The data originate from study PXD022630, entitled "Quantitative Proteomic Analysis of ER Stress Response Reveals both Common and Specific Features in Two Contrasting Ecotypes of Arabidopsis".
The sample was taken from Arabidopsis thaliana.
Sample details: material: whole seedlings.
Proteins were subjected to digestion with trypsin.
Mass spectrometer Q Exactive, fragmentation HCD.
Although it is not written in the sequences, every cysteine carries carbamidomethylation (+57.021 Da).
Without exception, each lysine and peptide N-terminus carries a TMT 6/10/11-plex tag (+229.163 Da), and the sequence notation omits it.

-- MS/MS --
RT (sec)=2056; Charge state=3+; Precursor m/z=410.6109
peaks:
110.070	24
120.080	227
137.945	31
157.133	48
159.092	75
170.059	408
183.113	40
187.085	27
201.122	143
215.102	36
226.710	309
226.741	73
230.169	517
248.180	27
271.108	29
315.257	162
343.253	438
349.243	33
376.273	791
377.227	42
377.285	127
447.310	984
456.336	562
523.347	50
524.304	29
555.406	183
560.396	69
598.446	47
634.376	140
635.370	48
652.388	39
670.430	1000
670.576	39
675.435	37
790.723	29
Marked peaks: 376.273 -> y_1 +K; 447.310 -> y_2 +A; 560.396 -> y_3 +I; 343.253 -> b_1 +I; 456.336 -> b_2 +L; 555.406 -> b_3 +V; 670.430 -> b_4 +D; 315.257 -> a_1; 215.102 -> int. VD; 230.169 -> tag ion
Top candidate: ILVDIAK - 0.99
Modifications: only the fixed ones | Chemical formula: C52[13C]8H106N10[15N]2O14 | Calculated monoisotopic mass: 1228.8161 Da | Precursor error: -4.2 ppm | Intensity explained: 69% | Backbone bonds with an ion: 6 of 6 | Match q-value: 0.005 | Source protein: T-complex protein 1 subunit eta (CCT7, Q9SF16) | Taxon: Arabidopsis thaliana | Order taken from the database: none